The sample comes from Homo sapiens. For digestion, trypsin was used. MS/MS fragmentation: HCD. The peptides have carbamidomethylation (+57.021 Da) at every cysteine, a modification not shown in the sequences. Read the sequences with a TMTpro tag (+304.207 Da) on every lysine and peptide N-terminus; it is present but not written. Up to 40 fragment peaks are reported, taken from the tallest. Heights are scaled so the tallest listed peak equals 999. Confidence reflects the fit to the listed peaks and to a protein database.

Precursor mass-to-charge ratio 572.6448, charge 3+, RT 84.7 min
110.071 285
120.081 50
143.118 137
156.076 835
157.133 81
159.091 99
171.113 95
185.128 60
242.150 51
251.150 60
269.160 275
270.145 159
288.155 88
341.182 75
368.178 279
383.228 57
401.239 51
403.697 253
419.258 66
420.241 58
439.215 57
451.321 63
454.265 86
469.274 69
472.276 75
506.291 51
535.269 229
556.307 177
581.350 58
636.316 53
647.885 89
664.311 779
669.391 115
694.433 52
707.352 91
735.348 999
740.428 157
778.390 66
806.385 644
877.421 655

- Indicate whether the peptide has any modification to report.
  Nope.

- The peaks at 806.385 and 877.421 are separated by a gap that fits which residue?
  The observed gap, 71.036, agrees with the residue mass of alanine (A), 71.037.

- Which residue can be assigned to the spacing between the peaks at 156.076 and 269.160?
  The residue matching the gap of 113.084 is leucine or isoleucine (L/I), residue mass 113.084.

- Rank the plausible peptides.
  DDEAAAVALSSLIH
Probability: 99%

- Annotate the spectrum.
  {"imm(H)": 110.071, "internal AV-CO": 143.118, "y1": 156.076, "internal AL-CO": 157.133, "internal AV": 171.113, "internal AL": 185.128, "internal AAV": 242.150, "y2-H2O": 251.150, "y2": 269.160, "internal LSS-H2O": 270.145, "internal LSS": 288.155, "internal LSSL": 401.239, "b1": 420.241, "y4": 469.274, "b2": 535.269, "y5": 556.307, "a3": 636.316, "b3": 664.311, "y6": 669.391, "a4": 707.352, "b4": 735.348, "y7": 740.428, "a5": 778.390, "b5": 806.385, "b6": 877.421}